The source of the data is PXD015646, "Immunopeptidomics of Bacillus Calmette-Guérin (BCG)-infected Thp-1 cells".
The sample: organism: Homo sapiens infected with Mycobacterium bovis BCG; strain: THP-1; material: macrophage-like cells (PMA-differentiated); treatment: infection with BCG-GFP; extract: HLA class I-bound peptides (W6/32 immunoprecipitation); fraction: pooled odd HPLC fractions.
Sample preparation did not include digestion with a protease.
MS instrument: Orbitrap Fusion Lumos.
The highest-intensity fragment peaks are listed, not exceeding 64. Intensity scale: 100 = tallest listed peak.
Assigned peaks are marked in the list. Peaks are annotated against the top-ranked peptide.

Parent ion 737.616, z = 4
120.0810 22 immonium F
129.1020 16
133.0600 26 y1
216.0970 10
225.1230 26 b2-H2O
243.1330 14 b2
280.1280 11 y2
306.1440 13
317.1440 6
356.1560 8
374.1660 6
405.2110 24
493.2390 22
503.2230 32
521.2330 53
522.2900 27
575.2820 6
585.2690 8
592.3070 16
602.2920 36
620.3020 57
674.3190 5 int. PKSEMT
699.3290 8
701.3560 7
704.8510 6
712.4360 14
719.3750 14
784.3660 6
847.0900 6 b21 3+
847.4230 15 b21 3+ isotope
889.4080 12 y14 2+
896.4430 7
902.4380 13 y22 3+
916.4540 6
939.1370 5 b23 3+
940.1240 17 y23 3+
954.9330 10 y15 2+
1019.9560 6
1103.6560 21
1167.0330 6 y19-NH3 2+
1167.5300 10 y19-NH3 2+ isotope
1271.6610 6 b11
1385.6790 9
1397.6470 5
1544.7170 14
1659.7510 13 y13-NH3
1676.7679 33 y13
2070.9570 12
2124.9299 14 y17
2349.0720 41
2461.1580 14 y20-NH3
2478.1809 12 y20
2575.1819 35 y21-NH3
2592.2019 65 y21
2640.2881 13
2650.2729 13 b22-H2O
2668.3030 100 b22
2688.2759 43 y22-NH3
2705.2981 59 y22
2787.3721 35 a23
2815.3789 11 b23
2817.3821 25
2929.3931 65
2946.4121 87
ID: [Acetyl]-SLLNKPKSEMTPEELQKREEEEFN
How sure: 0.90
Cleavages seen: 11 of 23 | Protein match: Small nuclear ribonucleoprotein Sm D2 (SNRPD2, P62316) | Precursor neutral mass: 2946.435 Da | Stretches of unproven order: K5-K7, S8-E9, P12-E21